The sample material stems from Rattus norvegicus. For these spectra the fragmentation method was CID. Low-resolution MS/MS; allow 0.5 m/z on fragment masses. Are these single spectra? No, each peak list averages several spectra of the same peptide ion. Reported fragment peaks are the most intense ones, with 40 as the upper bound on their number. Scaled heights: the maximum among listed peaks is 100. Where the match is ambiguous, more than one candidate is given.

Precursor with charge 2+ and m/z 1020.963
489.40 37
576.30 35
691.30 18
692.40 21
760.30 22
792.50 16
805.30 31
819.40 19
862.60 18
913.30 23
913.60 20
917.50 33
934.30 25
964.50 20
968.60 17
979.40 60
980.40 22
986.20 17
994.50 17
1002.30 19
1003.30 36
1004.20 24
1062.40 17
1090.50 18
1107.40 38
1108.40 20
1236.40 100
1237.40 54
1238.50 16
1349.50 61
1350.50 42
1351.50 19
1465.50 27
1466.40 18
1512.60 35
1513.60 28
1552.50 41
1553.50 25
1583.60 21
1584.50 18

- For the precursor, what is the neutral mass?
  2039.911 Da, from (m/z − 1.00728) × 2.

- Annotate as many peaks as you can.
  y(6) 576.30 | y(7) +D 691.30 | y(8) +Q 819.40 | y(9) +C(cam) 979.40 | y(10) +Q 1107.40 | y(11) +E 1236.40 | y(12) +I 1349.50 | y(13) +Y 1512.60 | y(14) +A 1583.60 | y(14)^2+ 792.50 | y(16)^2+ +LQ 913.30 | b(6) 692.40 | b(7) +I 805.30 | b(8) +E 934.30 | b(9) +Q 1062.40 | b(12) +C(cam)QD 1465.50 | b(13) +S 1552.50 | y(9) isotope 980.40 | y(10) isotope 1108.40 | y(11) isotope 1237.40 | b(12) isotope 1466.40 | y(13) isotope 1513.60 | b(13) isotope 1553.50 | y(14) isotope 1584.50

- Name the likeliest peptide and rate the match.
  {"SELQAYIEQC(cam)QDSPTSGK": "high"}